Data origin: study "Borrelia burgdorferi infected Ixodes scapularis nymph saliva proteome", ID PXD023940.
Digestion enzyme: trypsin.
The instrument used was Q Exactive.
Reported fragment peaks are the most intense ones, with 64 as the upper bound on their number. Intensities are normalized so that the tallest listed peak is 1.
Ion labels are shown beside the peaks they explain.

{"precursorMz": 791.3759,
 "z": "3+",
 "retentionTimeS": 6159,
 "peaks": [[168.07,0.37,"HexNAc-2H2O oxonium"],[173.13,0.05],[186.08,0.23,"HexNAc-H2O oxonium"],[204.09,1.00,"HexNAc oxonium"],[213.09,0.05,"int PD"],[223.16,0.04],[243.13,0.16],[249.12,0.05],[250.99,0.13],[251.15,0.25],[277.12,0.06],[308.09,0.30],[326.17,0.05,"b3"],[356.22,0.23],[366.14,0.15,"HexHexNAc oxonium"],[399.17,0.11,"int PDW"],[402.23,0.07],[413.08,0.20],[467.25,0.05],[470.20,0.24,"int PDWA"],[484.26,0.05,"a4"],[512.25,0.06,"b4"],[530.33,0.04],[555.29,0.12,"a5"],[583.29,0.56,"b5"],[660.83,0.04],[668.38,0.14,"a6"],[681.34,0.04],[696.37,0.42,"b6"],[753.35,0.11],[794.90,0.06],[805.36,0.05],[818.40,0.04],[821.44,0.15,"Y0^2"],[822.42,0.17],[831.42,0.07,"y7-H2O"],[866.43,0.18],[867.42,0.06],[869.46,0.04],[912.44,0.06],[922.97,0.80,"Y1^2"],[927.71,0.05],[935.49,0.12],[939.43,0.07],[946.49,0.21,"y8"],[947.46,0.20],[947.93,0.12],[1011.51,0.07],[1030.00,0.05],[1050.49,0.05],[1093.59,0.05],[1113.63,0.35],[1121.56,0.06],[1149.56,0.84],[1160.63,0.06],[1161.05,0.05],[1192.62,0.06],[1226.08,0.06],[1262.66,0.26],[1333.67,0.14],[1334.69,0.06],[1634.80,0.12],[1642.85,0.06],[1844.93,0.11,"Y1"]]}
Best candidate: IPDWALPLWGN[Glycan:HexNAc2Hex2]MTK
Match probability: 0.90
Molecular formula: C106H162N20O39S
Explained intensity: 48%
Cleavages seen: 4 of 13
Observed mass: 2371.106 Da
Residues the ladder does not order: I1-D3, P7-K14